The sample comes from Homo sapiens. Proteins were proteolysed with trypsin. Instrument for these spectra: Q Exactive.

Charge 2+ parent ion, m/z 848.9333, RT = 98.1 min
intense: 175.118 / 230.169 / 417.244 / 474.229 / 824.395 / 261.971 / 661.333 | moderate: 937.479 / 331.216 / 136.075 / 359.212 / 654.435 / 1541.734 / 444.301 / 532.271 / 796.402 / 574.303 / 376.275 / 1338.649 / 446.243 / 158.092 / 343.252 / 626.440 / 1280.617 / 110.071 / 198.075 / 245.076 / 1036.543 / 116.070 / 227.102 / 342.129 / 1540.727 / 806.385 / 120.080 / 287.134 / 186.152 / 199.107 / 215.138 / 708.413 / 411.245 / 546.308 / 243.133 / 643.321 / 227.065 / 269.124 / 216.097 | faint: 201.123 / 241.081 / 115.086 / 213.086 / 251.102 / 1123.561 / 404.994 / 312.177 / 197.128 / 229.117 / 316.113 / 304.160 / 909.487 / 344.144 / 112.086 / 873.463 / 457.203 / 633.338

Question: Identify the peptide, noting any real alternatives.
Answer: [TMT6plex]-ESQSYLVEDLER [near certain, 99%]

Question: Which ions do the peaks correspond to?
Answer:
m/z 175.118: y1
m/z 230.169: whole tag
m/z 417.244: y3
m/z 824.395: b5
m/z 661.333: b4
m/z 937.479: b6
m/z 331.216: a1
m/z 136.075: imm Y
m/z 359.212: b1
m/z 532.271: y4
m/z 796.402: a5
m/z 574.303: b3
m/z 1338.649: y11
m/z 446.243: b2
m/z 158.092: y1-NH3
m/z 1280.617: b9
m/z 245.076: int(ED)
m/z 1036.543: b7
m/z 806.385: b5-H2O
m/z 287.134: y2-NH3
m/z 215.138: int(LE-CO)
m/z 546.308: a3
m/z 243.133: int(LE)
m/z 643.321: b4-H2O
m/z 227.065: int(ED-H2O)
m/z 216.097: int(SQ)
m/z 201.123: int(VE-CO)
m/z 251.102: int(SY)
m/z 1123.561: y9
m/z 229.117: int(VE)
m/z 304.160: y2
m/z 909.487: a6
m/z 344.144: int(VED)
m/z 112.086: imm R-NH3
m/z 873.463: y7
m/z 633.338: a4

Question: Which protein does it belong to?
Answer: Apoptosis-associated speck-like protein containing a CARD (PYCARD, Q9ULZ3), residues 183 to 194.

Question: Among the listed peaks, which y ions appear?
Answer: y1, y2, y3, y4, y7, y9 and y11.

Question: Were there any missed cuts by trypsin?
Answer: Missed sites: 0.